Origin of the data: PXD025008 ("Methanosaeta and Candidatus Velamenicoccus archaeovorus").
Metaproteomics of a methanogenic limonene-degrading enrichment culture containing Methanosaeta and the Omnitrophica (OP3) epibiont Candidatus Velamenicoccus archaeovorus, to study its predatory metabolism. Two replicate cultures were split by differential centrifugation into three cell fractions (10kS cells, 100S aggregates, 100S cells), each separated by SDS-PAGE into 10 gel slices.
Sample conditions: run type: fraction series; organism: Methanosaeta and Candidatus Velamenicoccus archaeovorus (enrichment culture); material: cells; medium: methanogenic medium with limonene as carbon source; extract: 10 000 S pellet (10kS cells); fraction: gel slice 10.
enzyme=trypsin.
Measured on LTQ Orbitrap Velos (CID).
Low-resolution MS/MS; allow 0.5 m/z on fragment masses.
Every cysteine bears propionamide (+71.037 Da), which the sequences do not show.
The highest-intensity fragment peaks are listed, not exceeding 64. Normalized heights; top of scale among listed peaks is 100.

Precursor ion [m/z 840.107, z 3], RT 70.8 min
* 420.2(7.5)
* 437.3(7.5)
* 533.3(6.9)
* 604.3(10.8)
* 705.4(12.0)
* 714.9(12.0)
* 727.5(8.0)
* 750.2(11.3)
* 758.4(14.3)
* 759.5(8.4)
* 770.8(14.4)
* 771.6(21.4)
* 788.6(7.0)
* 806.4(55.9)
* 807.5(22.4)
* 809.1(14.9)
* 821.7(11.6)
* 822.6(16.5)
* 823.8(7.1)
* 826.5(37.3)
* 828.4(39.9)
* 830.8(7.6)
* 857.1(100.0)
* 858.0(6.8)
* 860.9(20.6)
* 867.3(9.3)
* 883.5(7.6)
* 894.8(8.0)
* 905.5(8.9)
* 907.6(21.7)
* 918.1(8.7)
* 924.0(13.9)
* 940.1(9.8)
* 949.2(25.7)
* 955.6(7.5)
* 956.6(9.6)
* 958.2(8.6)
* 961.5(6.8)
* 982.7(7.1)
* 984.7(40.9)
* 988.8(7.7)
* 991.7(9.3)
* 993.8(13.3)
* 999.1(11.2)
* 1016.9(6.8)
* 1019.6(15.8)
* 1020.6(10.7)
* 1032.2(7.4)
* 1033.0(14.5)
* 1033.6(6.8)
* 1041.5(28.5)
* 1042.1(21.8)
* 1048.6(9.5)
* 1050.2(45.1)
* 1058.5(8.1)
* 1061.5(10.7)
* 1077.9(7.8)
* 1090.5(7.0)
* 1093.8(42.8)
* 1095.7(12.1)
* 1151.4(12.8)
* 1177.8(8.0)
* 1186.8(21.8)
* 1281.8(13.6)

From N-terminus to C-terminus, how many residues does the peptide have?
It contains 24 residues.

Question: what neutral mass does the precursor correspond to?
Computed: 2517.299 Da. Method: (m/z − 1.00728) × 3.

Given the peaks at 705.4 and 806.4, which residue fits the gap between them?
The two peaks differ by 101.0; this matches threonine (T), residue mass 101.0.

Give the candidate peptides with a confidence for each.
[Gln->pyro-Glu]-QILVTTNDKVGEFANVTTALSDAK - confident

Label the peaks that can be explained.
420.2 = y4; 437.3 = b4; 533.3 = y5; 604.3 = y6; 705.4 = y7; 714.9 = b13++; 788.6 = y8-H2O; 806.4 = y8; 857.1 = b16++; 883.5 = y17++; 905.5 = y9; 907.6 = b17++; 949.2 = b18-H2O++; 958.2 = b18++; 984.7 = b19-H2O++; 993.8 = b19++; 1019.6 = y10; 1020.6 = y10 isotope; 1050.2 = b20++; 1090.5 = y11; 1093.8 = b21++; 1095.7 = b10; 1151.4 = b22++; 1177.8 = b23-H2O++; 1186.8 = b23++; 1281.8 = b12